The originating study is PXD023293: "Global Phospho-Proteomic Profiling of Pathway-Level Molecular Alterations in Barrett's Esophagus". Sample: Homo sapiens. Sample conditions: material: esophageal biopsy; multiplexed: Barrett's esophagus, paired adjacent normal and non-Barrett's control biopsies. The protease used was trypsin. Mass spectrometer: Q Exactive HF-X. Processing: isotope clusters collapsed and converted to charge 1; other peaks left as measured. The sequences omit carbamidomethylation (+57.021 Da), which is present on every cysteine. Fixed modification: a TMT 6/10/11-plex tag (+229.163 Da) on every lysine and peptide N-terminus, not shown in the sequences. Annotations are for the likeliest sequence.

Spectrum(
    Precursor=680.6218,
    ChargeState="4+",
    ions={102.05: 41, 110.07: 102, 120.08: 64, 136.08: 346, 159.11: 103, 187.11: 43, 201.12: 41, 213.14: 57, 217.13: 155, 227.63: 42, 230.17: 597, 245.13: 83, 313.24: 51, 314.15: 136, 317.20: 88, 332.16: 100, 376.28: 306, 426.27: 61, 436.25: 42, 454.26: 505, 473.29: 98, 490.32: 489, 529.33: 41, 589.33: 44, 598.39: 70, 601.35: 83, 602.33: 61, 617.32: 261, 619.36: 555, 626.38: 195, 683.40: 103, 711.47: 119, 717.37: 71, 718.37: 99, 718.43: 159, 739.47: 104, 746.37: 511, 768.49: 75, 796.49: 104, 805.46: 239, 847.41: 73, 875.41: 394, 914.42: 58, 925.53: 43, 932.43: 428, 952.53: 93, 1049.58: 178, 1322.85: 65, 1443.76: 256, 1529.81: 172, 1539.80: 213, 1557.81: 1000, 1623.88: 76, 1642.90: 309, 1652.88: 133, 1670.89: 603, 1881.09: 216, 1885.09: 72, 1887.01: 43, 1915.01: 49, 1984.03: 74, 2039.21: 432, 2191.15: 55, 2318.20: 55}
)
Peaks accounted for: 376.28 is y1 +K | 490.32 is y2 +N | 619.36 is y3 +E | 718.43 is y4 +V | 805.46 is y5 +S | 952.53 is y6 +F | 1049.58 is y7 +P | 317.20 is b1 +S | 454.26 is b2 +H | 227.63 is b2^2+ | 617.32 is b3 +Y | 746.37 is b4 +E | 875.41 is b5 +E | 932.43 is b6 +G | 1443.76 is b9 +PGK | 1557.81 is b10 +N | 1670.89 is b11 +L | 1915.01 is b13 +PF | 473.29 is y2-17 | 601.35 is y3-18 | 602.33 is y3-17 | 436.25 is b2-18 | 914.42 is b6-18 | 1539.80 is b10-18 | 1652.88 is b11-18 | 1984.03 is b14-18 | 426.27 is a2 | 589.33 is a3 | 718.37 is a4 | 847.41 is a5 | 1529.81 is a10 | 1642.90 is a11 | 1887.01 is a13 | 159.11 is internal SV-28 | 187.11 is internal SV | 217.13 is internal PF-28 | 245.13 is internal PF | 314.15 is internal PFS-18 | 332.16 is internal PFS | 529.33 is internal GKN | 626.38 is internal PGKN | 739.47 is internal PGKNL | 102.05 is E immonium | 110.07 is H immonium | 120.08 is F immonium | 136.08 is Y immonium | 230.17 is intact tag
Hits:
1) SHYEEGPGKNLPFSVENK (99%)
PTMs: only the fixed ones
Calculated mass: 2718.4586 Da
Precursor mass error: -0.2 ppm
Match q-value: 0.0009
From protein: Cytochrome c oxidase subunit 7C, mitochondrial (COX7C, P15954)
Organism: Homo sapiens